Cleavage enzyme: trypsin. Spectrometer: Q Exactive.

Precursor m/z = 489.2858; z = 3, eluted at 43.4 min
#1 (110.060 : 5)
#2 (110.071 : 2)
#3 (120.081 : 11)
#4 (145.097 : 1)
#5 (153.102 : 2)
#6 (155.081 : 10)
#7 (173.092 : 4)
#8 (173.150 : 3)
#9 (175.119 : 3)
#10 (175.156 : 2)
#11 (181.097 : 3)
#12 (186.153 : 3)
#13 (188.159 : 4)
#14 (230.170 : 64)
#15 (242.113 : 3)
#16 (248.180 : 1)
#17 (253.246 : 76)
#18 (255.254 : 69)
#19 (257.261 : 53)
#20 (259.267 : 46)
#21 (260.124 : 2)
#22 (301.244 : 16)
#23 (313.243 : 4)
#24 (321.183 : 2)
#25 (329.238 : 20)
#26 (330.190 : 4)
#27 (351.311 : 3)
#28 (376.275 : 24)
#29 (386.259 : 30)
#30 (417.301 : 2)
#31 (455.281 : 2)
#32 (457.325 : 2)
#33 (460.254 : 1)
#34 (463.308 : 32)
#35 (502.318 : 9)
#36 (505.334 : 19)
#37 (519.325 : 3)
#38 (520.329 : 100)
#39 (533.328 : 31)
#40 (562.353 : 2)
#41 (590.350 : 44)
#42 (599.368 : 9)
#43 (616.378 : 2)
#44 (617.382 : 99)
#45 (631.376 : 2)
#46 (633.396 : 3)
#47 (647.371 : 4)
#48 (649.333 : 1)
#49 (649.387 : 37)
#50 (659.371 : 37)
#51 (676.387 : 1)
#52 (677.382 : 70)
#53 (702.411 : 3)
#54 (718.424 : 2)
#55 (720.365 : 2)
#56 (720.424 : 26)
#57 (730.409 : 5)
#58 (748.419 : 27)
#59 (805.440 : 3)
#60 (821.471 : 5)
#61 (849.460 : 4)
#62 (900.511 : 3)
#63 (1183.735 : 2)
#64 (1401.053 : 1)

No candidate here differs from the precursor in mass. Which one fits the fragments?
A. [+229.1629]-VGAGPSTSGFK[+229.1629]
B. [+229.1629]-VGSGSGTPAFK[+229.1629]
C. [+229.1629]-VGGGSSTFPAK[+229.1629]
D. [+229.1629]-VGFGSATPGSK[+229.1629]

Best fit: D
Looking at matched b and y ions, we get 3 for A, 3 for B, 3 for C and 12 for D.

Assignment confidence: 0.99
Fragment annotation: {"120.081": "F immonium", "145.097": "int AT-CO", "155.081": "int PG", "173.092": "int AT", "230.170": "cleaved tag", "242.113": "int PGS", "260.124": "int SAT", "301.244": "a1", "329.238": "b1", "376.275": "y1", "386.259": "b2", "463.308": "y2", "502.318": "y3-H2O", "505.334": "a3", "520.329": "y3", "533.328": "b3", "562.353": "a4", "590.350": "b4", "599.368": "y4-H2O", "617.382": "y4", "649.387": "a5", "659.371": "b5-H2O", "677.382": "b5", "718.424": "y5", "720.424": "a6", "730.409": "b6-H2O", "748.419": "b6", "821.471": "a7", "849.460": "b7"}